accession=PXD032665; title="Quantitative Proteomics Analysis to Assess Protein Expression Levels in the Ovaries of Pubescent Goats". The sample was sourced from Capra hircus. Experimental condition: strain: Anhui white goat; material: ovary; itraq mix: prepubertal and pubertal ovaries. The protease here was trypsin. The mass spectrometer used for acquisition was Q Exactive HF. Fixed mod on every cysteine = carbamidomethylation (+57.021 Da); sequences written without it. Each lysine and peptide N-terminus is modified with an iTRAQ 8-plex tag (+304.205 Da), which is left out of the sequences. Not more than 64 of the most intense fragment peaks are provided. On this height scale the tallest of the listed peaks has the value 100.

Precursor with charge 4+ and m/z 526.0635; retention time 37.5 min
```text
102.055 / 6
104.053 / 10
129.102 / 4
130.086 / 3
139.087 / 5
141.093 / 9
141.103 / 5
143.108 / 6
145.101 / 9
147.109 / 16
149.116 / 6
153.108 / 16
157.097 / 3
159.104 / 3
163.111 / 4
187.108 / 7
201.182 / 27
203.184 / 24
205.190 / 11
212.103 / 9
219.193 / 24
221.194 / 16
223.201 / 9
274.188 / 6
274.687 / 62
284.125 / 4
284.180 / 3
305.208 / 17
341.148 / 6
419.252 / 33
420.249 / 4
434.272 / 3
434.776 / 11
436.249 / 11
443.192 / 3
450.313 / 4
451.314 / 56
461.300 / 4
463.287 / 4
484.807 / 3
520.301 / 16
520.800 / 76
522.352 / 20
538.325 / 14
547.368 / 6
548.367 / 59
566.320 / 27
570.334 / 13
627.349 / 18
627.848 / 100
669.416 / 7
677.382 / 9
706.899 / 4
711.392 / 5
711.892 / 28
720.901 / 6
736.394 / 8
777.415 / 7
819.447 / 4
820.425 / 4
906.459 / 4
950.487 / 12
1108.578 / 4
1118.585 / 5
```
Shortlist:
1. MKGDVDVSLPK [secure, 99%]
Modified residues: only the fixed ones; Theoretical neutral mass: 2100.2381 Da; Precursor mass error: -6.3 ppm; Cleavages seen: 10 of 10; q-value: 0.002; Order taken from the database: none
Peaks accounted for: 627.848: b6++ | 520.800: b4++ | 274.687: y2++ | 548.367: y2 | 451.314: y1 | 711.892: b8-H2O++ | 305.208: cleaved tag | 570.334: b5++ | 436.249: b1 | 434.776: b2++ | 104.053: imm(M) | 677.382: b7++ | 187.108: int. VS | 720.901: b8++ | 463.287: b3++